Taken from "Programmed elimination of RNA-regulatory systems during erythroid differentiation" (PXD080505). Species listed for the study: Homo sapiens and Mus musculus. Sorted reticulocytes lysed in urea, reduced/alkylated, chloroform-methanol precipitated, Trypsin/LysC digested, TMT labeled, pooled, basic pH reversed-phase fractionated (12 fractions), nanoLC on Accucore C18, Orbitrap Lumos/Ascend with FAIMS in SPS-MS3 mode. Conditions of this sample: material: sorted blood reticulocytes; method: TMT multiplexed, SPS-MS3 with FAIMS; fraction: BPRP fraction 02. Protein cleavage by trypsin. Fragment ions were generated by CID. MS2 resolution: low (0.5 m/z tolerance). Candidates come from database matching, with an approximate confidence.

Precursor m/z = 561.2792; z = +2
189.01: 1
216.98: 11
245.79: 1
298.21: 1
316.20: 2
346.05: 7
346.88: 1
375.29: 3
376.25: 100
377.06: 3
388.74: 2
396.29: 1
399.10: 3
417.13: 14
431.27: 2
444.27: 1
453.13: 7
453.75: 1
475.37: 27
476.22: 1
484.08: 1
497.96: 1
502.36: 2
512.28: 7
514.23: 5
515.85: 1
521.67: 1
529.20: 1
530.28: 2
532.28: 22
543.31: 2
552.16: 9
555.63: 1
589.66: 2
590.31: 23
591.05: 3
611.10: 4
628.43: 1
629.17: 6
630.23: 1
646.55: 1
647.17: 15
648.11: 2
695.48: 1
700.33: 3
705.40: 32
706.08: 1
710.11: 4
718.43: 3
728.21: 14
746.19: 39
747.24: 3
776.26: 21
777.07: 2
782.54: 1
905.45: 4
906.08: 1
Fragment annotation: 376.25 (y1) | 475.37 (y2) | 590.31 (y3) | 705.40 (y4) | 776.26 (y5) | 905.45 (y6) | 453.13 (y6^2) | 216.98 (b2) | 346.05 (b3) | 417.13 (b4) | 532.28 (b5) | 647.17 (b6) | 746.19 (b7) | 399.10 (b4-H2O) | 514.23 (b5-H2O) | 629.17 (b6-H2O) | 728.21 (b7-H2O) | 552.16 (precursor-H2O^2) | 377.06 (y1 13C) | 476.22 (y2 13C) | 630.23 (b6-H2O 13C) | 648.11 (b6 13C) | 747.24 (b7 13C) | 777.07 (y5 13C)
Proposed peptide: TDEADDVK[TMT6plex]
Conf.: 99%
PTMs: a TMT 6/10/11-plex tag on K8
Mass error: -1.1 ppm
Matched intensity: 85%
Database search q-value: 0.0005
Precursor neutral mass: 1120.544 Da